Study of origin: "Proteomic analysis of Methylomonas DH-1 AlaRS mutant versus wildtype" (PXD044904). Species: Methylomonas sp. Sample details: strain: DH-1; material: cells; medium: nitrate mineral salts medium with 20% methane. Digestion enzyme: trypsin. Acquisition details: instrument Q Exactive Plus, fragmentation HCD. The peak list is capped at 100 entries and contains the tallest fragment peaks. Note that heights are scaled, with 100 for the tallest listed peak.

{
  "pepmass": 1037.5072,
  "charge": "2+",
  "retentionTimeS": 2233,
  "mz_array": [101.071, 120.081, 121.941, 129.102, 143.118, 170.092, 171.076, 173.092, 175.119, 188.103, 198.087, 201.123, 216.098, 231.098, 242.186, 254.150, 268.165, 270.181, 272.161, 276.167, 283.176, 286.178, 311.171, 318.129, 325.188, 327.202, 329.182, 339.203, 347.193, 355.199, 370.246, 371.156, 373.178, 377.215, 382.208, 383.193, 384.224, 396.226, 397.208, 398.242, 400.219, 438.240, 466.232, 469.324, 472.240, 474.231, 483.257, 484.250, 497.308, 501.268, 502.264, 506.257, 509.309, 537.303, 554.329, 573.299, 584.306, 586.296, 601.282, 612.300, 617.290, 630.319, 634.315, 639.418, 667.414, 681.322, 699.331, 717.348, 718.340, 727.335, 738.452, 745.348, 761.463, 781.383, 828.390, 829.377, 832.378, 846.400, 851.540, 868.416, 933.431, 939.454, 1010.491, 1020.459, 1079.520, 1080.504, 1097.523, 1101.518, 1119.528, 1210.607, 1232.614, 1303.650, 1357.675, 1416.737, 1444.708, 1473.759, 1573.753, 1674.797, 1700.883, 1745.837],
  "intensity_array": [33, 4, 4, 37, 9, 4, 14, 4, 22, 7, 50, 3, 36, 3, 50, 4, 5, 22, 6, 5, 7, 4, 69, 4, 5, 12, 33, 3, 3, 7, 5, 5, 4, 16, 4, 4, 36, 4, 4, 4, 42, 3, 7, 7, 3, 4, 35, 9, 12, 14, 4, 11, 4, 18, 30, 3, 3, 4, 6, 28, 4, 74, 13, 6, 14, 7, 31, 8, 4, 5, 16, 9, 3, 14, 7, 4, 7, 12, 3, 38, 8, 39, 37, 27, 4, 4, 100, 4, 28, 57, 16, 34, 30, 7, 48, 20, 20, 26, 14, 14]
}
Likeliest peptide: [+57.0215]-ASLATESFISAASFQETTR
Certainty: fair
Close rivals: nothing close
Precursor neutral mass: 2073.000 Da
Peak annotations: 101.071 (a1+) | 120.081 (F immonium) | 173.092 (int AT) | 175.119 (y1+) | 188.103 (a2+) | 198.087 (b2-H2O+) | 201.123 (int SL) | 216.098 (b2+) | 231.098 (int TE) | 254.150 (int SLA-H2O) | 268.165 (int LAT-H2O) | 272.161 (int SLA) | 276.167 (y2+) | 286.178 (int LAT) | 311.171 (b3-H2O+) | 318.129 (int TES) | 329.182 (b3+) | 377.215 (y3+) | 382.208 (b4-H2O+) | 400.219 (b4+) | 483.257 (b5-H2O+) | 501.268 (b5+) | 506.257 (y4+) | 612.300 (b6-H2O+) | 617.290 (y5-NH3+) | 634.315 (y5+) | 699.331 (b7-H2O+) | 717.348 (b7+) | 781.383 (y6+) | 846.400 (b8-H2O+) | 868.416 (y7+) | 939.454 (y8+) | 1010.491 (y9+) | 1079.520 (y10-H2O+) | 1080.504 (y10-NH3+) | 1097.523 (y10+) | 1210.607 (y11+) | 1357.675 (y12+) | 1444.708 (y13+) | 1573.753 (y14+) | 1674.797 (y15+) | 1745.837 (y16+)